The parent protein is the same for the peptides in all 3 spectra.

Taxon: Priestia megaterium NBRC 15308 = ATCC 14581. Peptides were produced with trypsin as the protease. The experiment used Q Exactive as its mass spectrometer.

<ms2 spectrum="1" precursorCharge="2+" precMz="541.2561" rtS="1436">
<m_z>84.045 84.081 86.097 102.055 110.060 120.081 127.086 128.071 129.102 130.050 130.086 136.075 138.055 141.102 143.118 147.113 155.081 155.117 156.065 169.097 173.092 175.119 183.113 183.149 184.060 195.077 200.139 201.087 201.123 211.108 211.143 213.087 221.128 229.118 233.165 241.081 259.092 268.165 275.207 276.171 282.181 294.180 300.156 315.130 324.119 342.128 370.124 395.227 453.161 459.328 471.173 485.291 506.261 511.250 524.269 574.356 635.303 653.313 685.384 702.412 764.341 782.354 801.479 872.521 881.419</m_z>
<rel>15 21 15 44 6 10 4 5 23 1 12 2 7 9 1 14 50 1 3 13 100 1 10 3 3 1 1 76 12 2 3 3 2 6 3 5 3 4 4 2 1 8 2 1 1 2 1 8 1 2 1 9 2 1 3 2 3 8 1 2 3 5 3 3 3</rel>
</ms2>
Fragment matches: imm E-18 = 84.05, imm K-17 = 84.08, imm E = 102.06, imm F = 120.08, y1-18 = 129.10, y1-17 = 130.09, y1 = 147.11, a2 = 173.09, b2 = 201.09, int EV-28 = 201.12, int EV-18 = 211.11, int EV = 229.12, int EE-18 = 241.08, int EE = 259.09, y2-18 = 276.17, y2 = 294.18, b3 = 300.16, y3 = 395.23, y4-18 = 506.26, y4 = 524.27, y5-18 = 635.30, y5 = 653.31, y6-18 = 764.34, y6 = 782.35, y7 = 881.42
Top candidate: AEVEEETFK
Confidence: 99%
Another precursor seems to contribute: IPAVQDAIKK (2+), giving b2 = 211.14, y2 = 275.21, b3 = 282.18, y4 = 459.33, y5 = 574.36, y6 = 702.41, y7 = 801.48, y8 = 872.52

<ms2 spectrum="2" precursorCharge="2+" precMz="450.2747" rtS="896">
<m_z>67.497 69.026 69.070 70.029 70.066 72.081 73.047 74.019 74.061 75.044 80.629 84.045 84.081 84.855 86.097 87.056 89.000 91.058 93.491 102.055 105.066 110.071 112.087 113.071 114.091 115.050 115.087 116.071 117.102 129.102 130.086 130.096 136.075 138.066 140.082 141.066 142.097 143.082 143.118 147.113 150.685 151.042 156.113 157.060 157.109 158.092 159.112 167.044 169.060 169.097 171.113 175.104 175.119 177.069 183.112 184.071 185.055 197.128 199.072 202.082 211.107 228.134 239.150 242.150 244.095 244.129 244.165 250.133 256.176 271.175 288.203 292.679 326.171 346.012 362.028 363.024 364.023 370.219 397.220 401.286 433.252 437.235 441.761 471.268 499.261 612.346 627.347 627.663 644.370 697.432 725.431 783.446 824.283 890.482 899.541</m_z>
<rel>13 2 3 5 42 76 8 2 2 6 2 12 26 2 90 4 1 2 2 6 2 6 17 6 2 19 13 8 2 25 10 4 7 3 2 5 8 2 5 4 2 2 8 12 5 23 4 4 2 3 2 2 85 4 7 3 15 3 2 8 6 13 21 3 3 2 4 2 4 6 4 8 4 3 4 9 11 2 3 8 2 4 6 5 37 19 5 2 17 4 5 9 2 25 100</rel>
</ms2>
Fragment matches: imm V = 72.08, imm E-18 = 84.05, imm L/I = 86.10, imm N = 87.06, imm E = 102.06, imm R-17 = 112.09, y1-18 = 157.11, y1-17 = 158.09, y1 = 175.12, b2-17 = 239.15, int NE = 244.10, b4^2+ = 250.13, b2 = 256.18, y2-17 = 271.18, y2 = 288.20, b3 = 370.22, y3 = 401.29, precursor-17^2+ = 441.76, a4 = 471.27, b4 = 499.26, b5 = 612.35, y5-17 = 627.35, y5 = 644.37, a6 = 697.43, b6 = 725.43, y6-17 = 783.45, precursor = 899.54
Top candidate: VRNEIIR
Confidence: 99%

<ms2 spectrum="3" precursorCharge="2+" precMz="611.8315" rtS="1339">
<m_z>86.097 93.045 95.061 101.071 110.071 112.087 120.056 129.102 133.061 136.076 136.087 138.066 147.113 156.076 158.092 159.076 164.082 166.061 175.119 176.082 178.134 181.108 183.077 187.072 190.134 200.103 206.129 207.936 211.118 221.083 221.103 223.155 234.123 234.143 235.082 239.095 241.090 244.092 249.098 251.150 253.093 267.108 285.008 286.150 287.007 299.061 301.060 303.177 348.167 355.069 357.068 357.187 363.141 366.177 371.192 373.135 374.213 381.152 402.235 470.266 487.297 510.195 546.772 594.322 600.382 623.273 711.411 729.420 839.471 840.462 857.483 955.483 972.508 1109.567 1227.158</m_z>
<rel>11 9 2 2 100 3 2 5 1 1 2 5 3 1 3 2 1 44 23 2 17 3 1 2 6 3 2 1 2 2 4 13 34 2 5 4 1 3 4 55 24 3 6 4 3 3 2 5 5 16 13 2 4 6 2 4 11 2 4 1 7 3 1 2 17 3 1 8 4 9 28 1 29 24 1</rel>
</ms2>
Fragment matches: imm L/I = 86.10, imm Q = 101.07, imm H = 110.07, imm R-17 = 112.09, y1-17 = 158.09, y1 = 175.12, int AQ = 200.10, a2 = 223.16, int DQ = 244.09, b2 = 251.15, int HD = 253.09, y2-17 = 286.15, y2 = 303.18, b3-18 = 348.17, y3-17 = 357.19, b3 = 366.18, int QEL = 371.19, int DQE = 373.14, y3 = 374.21, int HDQ = 381.15, y4-17 = 470.27, y4 = 487.30, int HDQE = 510.20, y9-17^2+ = 546.77, y5 = 600.38, b5 = 623.27, y6-18 = 711.41, y6 = 729.42, y7-18 = 839.47, y7-17 = 840.46, y7 = 857.48, y8-17 = 955.48, y8 = 972.51, y9 = 1109.57
Top candidate: IHDQELLAQR
Confidence: 99%

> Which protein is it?
Asparagine--tRNA ligase (asnS, A0A0B6AUY3).

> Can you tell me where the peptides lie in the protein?
AEVEEETFK (50-58), VRNEIIR (132-138), IHDQELLAQR (361-370).

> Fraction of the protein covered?
They account for 26 of the protein's 430 residues (6%).